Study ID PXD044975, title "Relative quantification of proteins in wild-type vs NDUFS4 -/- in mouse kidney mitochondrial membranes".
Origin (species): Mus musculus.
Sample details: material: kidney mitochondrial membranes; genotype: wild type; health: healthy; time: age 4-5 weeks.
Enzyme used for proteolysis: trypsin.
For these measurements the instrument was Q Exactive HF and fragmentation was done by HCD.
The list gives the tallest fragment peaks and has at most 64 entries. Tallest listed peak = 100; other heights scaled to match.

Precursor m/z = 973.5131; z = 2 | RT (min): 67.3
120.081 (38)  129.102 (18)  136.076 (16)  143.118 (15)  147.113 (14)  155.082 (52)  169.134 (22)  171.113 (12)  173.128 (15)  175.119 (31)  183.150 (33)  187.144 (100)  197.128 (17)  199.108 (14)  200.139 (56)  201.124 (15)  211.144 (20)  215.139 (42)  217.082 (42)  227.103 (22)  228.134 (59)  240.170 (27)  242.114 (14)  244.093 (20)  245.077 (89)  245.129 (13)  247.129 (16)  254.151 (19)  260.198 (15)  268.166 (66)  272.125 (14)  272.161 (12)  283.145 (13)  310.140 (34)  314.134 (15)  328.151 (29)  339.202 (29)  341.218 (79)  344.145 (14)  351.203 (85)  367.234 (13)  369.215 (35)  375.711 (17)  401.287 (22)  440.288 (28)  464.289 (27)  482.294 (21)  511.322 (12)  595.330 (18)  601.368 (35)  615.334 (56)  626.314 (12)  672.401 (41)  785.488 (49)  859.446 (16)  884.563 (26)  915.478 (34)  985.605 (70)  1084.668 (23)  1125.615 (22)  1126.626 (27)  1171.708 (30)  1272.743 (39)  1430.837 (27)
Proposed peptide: DEVGDGTTSVTVLAAELLR, 0.90
PTMs: none
Calculated mass: 1945.0004 Da
Matched intensity: 28%
Protein's organism: Mus musculus
Measured neutral mass: 1945.012 Da
Peptide ends: one end was not made by the enzyme
Order not shown by the fragments: D1-E2, G4-D5, G6-T7, A15-E16
Fragment ions:
- b2, 245.077
- y9, 985.605
- y7, 785.488
- a2, 217.082
- y6, 672.401
- y12, 1272.743
- y5, 601.368
- y1, 175.119
- y11, 1171.708
- y14, 1430.837
- y8, 884.563
- y10, 1084.668
- y3, 401.287
- int(VGD), 272.125
- b3, 344.145